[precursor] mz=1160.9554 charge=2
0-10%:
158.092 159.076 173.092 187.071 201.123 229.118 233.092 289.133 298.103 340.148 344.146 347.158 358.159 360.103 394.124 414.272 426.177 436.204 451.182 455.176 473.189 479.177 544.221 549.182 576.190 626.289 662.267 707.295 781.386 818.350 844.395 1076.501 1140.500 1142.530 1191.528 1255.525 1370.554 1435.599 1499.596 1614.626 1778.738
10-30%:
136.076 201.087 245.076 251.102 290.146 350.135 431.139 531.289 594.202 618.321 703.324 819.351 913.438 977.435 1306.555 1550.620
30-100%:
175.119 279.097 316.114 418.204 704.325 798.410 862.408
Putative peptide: YDAEDLDEDDYDPM(+15.99)SIQDR
Confidence: 99%
PTMs: oxidation on M14 | Molecular formula: C95H137N23O43S | Calculated monoisotopic mass: 2319.8961 Da | Bonds covered: 16 of 18 | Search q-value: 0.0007 | Protein match: DNA replication licensing factor MCM2 (LOC118277869, A0A2H1WC07) | Protein positions: 68-86 | Taxon: Spodoptera frugiperda | Measured neutral mass: 2319.896 Da
Fragment ions:
| m/z | ion |
|---|---|
| 136.076 | imm Y |
| 158.092 | y1-NH3 |
| 159.076 | DA-CO internal |
| 173.092 | AE-CO internal |
| 175.119 | y1 |
| 187.071 | DA internal |
| 201.087 | AE internal |
| 201.123 | SI internal |
| 229.118 | DL internal |
| 245.076 | ED internal |
| 251.102 | a2 |
| 279.097 | b2 |
| 290.146 | y2 |
| 298.103 | DAE-H2O internal |
| 316.114 | DAE internal |
| 340.148 | EDL-H2O internal |
| 344.146 | DLD internal |
| 350.135 | b3 |
| 358.159 | EDL internal |
| 360.103 | DED internal |
| 394.124 | DDY internal |
| 418.204 | y3 |
| 431.139 | DAED internal |
| 451.182 | a4 |
| 473.189 | EDLD internal |
| 479.177 | b4 |
| 531.289 | y4 |
| 576.190 | b5-H2O |
| 594.202 | b5 |
| 618.321 | y5 |
| 707.295 | b6 |
| 798.410 | y7-CH4SO |
| 844.395 | y7-H2O |
| 862.408 | y7 |
| 913.438 | y8-CH4SO |
| 977.435 | y8 |
| 1076.501 | y9-CH4SO |
| 1140.500 | y9 |
| 1191.528 | y10-CH4SO |
| 1255.525 | y10 |
| 1306.555 | y11-CH4SO |
| 1370.554 | y11 |
| 1435.599 | y12-CH4SO |
| 1499.596 | y12 |
| 1550.620 | y13-CH4SO |
| 1614.626 | y13 |
| 1778.738 | y15-CH4SO |

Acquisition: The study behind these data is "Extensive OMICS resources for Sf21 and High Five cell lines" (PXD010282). The study's record names Spodoptera frugiperda and Trichoplusia ni. Experimental condition: strain: Sf21; material: cells; extract: tryptic peptides, high pH reversed-phase prefractionated; method: MaxQuant Andromeda peak list, HCD FTMS. The digesting enzyme was trypsin. Where isotope peaks gave a fragment's charge, it was converted to its singly charged m/z.